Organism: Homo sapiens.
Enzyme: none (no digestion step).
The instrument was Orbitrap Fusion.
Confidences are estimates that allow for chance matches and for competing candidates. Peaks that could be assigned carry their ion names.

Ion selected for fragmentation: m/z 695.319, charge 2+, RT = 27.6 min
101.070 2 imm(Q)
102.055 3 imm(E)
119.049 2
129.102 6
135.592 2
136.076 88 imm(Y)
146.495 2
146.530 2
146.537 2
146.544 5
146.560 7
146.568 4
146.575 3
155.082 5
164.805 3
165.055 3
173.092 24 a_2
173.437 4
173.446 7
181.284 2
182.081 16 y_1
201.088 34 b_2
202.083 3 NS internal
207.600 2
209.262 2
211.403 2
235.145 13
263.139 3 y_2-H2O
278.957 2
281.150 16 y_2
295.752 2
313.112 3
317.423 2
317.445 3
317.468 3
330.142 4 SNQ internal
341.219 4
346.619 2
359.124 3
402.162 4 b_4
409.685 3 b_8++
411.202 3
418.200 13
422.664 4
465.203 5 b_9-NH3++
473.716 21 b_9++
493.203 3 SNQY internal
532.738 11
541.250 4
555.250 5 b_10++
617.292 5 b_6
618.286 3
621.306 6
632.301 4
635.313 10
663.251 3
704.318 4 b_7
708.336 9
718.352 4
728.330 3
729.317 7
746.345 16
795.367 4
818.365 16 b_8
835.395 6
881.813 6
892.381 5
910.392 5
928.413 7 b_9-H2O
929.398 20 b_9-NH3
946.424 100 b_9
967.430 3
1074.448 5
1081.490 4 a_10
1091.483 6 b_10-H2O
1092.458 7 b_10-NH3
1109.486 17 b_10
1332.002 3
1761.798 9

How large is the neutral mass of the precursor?
1388.623 Da, which is the difference m/z − 1.00728 multiplied by 2.

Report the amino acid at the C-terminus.
Tyrosine, i.e. Y.

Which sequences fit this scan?
AENSSKSNQYVY
Confidence: 0.99

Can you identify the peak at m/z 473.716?
m/z 473.716 is b_9++: the first 9 residues (AENSSKSNQ), charge 2+.